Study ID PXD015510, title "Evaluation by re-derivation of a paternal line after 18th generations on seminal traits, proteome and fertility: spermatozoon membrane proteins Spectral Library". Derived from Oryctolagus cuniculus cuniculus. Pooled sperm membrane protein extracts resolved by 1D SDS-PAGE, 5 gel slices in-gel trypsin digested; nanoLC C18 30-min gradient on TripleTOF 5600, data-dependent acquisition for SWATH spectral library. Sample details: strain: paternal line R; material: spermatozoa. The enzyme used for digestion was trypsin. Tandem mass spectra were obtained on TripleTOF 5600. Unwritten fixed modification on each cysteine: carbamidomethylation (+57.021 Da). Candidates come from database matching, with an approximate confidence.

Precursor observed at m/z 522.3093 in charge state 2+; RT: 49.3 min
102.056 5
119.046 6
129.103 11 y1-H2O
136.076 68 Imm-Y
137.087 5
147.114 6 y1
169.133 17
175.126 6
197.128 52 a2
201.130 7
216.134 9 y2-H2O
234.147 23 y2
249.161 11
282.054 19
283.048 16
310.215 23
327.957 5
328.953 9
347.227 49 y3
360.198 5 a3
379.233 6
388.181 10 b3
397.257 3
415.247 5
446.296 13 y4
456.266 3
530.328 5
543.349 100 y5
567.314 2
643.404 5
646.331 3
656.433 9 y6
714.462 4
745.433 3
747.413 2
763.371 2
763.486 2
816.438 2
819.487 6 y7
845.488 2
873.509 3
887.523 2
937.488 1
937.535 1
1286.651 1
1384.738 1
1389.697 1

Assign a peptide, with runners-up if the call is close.
1. [-17.0265]-QLYLPVLSK [99%]

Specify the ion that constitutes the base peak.
Assignment for m/z 543.349: y5, i.e. the last 5 residues (PVLSK), charge 1+.

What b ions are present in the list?
b3.

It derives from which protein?
Exportin-1 (XPO1, A0A5F9C561), residues 417 to 425.